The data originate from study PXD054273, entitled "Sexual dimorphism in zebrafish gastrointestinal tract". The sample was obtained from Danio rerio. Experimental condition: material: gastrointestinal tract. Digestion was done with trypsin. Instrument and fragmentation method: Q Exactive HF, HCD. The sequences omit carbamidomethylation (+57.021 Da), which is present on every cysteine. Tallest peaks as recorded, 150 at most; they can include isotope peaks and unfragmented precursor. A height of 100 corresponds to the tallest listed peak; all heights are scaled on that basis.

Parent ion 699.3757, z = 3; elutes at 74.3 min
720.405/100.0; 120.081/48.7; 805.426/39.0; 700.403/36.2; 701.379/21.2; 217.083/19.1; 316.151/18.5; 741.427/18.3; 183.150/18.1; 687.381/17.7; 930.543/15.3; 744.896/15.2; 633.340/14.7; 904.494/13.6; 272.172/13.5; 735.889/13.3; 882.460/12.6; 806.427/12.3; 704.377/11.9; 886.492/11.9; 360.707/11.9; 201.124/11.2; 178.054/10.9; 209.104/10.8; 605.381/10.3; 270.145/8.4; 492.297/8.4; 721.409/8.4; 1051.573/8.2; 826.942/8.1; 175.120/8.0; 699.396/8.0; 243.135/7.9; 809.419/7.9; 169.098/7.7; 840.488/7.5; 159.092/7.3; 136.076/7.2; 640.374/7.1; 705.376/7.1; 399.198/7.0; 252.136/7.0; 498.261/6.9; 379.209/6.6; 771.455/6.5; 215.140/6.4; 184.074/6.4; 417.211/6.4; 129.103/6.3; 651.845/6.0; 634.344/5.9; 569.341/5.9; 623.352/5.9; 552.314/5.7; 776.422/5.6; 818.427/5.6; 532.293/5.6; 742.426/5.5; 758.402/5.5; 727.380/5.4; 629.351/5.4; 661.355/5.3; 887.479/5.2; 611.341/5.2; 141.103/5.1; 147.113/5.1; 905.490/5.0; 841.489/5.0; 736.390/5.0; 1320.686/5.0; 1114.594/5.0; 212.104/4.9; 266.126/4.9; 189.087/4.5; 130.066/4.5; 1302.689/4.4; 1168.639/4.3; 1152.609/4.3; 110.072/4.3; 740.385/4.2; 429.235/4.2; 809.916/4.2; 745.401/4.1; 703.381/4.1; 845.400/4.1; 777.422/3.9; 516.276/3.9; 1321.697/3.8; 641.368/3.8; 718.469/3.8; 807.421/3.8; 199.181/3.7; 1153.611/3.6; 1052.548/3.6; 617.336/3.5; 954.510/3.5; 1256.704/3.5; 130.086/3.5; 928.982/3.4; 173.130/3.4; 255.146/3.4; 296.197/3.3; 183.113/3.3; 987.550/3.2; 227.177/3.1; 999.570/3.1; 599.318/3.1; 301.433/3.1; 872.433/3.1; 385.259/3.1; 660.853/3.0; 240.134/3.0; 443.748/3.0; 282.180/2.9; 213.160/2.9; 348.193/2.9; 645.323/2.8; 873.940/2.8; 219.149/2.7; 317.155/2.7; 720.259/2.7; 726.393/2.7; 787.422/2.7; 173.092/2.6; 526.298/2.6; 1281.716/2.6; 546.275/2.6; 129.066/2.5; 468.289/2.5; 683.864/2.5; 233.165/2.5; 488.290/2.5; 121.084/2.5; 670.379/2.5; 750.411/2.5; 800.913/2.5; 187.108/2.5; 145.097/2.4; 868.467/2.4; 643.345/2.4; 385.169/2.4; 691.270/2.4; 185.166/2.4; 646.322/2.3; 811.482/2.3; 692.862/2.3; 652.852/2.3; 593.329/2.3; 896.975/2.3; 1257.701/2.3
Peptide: TDVLSLFPATFVTATM(ox)IPR
P(correct): 99%
Error: +1.4 ppm
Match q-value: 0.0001
Protein: ferroxidase (hephl1a, X1WD76)
Taxon: Danio rerio
Observed mass: 2095.105 Da
Residues whose order the peaks leave open: T1-D2, S5-L6, P8-A9, T10-F11
Explained peaks: 120.081 (imm. F), 121.084 (imm. F M+1), 175.120 (y1), 189.087 (a2), 217.083 (b2), 252.136 (int(PAT-H2O)), 255.146 (y2-NH3), 270.145 (int(PAT)), 272.172 (y2), 316.151 (b3), 317.155 (b3 M+1), 348.193 (int(SLF)), 385.259 (y3), 417.211 (int(FPAT)), 429.235 (b4), 443.748 (y8-H2O++), 498.261 (b5-H2O), 532.293 (y4), 569.341 (y5-CH4SO), 611.341 (b6-H2O), 629.351 (b6), 633.340 (y5), 634.344 (y5 M+1), 651.845 (y12-H2O++), 660.853 (y12++), 704.377 (y6), 705.376 (y6 M+1), 741.427 (y7-CH4SO), 742.426 (y7-CH4SO M+1), 776.422 (b7), 777.422 (b7 M+1), 787.422 (y7-H2O), 805.426 (y7), 806.427 (y7 M+1), 886.492 (y8-H2O), 904.494 (y8), 905.490 (y8 M+1), 1152.609 (y10), 1153.611 (y10 M+1), 1256.704 (y12-CH4SO), 1257.701 (y12-CH4SO M+1), 1302.689 (y12-H2O)